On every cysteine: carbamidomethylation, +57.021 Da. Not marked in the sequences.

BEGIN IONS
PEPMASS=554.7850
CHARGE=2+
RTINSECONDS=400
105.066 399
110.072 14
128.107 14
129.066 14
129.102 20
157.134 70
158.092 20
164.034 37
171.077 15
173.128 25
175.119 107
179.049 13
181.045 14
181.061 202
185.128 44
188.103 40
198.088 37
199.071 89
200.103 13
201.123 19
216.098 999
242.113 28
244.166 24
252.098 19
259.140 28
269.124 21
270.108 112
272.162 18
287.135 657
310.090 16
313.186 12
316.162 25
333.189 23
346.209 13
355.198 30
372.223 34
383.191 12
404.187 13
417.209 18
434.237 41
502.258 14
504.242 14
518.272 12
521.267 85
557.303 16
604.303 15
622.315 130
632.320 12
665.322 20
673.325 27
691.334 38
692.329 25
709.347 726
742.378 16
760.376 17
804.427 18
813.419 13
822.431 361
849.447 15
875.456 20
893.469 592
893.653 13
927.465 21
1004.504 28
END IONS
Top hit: SQAISTSTGTR [0.99]
Modified residues: none | Mass error: +3.1 ppm | Intensity explained: 80% | Protein: Protein Flattop homolog (CFAP126, A8IVJ1) | Location: 30-40 | Order not fixed by the main ion series: S1-Q2, G9-T10
Interpreted peaks: internal AI-CO = 157.134; y1-NH3+ = 158.092; internal IS-CO = 173.128; y1+ = 175.119; internal AI = 185.128; a2+ = 188.103; b2-H2O+ = 198.088; b2-NH3+ = 199.071; internal QA = 200.103; internal IS = 201.123; b2+ = 216.098; a3+ = 259.140; b3-H2O+ = 269.124; b3-NH3+ = 270.108; internal AIS = 272.162; b3+ = 287.135; internal QAI = 313.186; y3-NH3+ = 316.162; y3+ = 333.189; b4-NH3+ = 383.191; y4-NH3+ = 417.209; y4+ = 434.237; y10-H2O++ = 502.258; y5-NH3+ = 504.242; y5+ = 521.267; y6-H2O+ = 604.303; y6+ = 622.315; y7-H2O+ = 691.334; y7+ = 709.347; y8-H2O+ = 804.427; y8+ = 822.431; y9-H2O+ = 875.456; y9+ = 893.469; y10-NH3+ = 1004.504

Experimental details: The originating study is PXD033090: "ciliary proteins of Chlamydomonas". The analysed material came from Chlamydomonas reinhardtii. Conditions of this sample: strain: 21gr (CC-1690, mt+); genotype: wild type; material: cilia. The sample was digested using trypsin. Fragmentation was carried out by HCD, with Q Exactive HF as the instrument.